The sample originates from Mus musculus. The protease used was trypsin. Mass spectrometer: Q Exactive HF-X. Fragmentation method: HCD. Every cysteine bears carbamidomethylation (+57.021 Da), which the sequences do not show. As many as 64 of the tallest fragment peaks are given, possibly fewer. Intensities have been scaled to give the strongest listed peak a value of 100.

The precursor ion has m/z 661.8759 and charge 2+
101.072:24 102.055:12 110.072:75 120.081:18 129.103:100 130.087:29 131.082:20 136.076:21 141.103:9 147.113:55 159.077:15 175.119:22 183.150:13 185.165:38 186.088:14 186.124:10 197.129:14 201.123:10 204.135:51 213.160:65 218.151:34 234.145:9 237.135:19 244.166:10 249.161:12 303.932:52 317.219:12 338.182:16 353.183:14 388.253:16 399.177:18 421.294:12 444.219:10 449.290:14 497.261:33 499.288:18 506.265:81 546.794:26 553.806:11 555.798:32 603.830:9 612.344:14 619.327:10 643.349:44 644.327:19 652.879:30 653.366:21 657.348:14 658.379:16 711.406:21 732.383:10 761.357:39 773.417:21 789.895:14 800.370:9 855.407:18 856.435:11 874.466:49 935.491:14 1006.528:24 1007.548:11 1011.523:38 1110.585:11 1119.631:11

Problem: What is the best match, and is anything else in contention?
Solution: VLVHTDAAQALGK (0.99)

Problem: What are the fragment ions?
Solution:
- 129.103: y1-18
- 506.265: y10^2+
- 110.072: imm(H)
- 213.160: b2
- 147.113: y1
- 204.135: y2
- 874.466: y9
- 185.165: a2
- 1011.523: y10
- 497.261: y10-18^2+
- 555.798: y11^2+
- 652.879: parent-18^2+
- 130.087: y1-17
- 546.794: y11-18^2+
- 101.072: imm(Q)
- 1006.528: b10
- 653.366: parent-17^2+
- 773.417: y8
- 237.135: int(VH)
- 499.288: y5-17
- 338.182: int(VHT)
- 658.379: y7
- 388.253: y4
- 935.491: b9
- 449.290: b4
- 612.344: y12^2+
- 421.294: a4
- 317.219: y3
- 1110.585: y11
- 1119.631: b11
- 856.435: y9-18
- 186.124: y2-18
- 603.830: y12-17^2+

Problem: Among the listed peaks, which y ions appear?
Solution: y1, y2, y3, y4, y7, y8, y9, y10, y11 and y12.

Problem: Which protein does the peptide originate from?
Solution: Selenocysteine lyase (Scly, Q9JLI6), residues 216 to 228.

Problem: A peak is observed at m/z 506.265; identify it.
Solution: Ion y10^2+ is the peak at m/z 506.265: the last 10 residues (HTDAAQALGK), charge 2+.

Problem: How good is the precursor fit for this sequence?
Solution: The mass error is +1.4 ppm, as the calculated m/z is 661.8750.